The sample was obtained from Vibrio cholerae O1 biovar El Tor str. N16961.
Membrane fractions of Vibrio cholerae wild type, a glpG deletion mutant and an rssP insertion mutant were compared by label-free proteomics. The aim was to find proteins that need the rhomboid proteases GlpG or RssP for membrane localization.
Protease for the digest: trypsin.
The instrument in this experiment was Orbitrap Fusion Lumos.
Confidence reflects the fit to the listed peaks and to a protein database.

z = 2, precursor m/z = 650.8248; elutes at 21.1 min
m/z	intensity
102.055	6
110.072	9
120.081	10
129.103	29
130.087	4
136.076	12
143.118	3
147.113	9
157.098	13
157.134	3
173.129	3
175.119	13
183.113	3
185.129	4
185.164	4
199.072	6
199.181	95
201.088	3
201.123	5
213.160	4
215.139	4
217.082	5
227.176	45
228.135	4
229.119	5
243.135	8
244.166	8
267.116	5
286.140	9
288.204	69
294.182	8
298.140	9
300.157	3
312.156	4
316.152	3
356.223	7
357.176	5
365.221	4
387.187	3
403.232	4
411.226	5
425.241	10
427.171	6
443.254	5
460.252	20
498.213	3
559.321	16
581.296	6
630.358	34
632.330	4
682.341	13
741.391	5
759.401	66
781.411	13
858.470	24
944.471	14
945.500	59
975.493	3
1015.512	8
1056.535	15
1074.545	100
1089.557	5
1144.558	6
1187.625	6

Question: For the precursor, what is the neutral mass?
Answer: By the relation M = (m/z − 1.00728) × 2, M is 1299.635 Da.

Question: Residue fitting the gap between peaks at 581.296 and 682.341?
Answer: Measured gap 101.045 versus residue mass 101.048: a match to threonine (T).

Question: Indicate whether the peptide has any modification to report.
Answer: Nope.

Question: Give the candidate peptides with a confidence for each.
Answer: GVEAYVTSEAFK
ID confidence: 99%

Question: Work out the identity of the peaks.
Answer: 147.113 = y1+, 294.182 = y2+, 365.221 = y3+, 581.296 = y5+, 682.341 = y6+, 781.411 = y7+, 944.471 = y8+, 1015.512 = y9+, 1144.558 = y10+, 157.098 = b2+, 286.140 = b3+, 357.176 = b4+, 130.087 = y1-NH3+, 129.103 = a2+, 102.055 = imm E, 120.081 = imm F, 136.076 = imm Y
Probable second peptide in the scan: LIESVEAVGDLR, 2+, precursor 650.86. Ions: 175.119 = y1+, 227.176 = b2+, 288.204 = y2+, 403.232 = y3+, 443.254 = b4+, 460.252 = y4+, 559.321 = y5+, 630.358 = y6+, 759.401 = y7+, 858.470 = y8+, 945.500 = y9+, 1074.545 = y10+, 1187.625 = y11+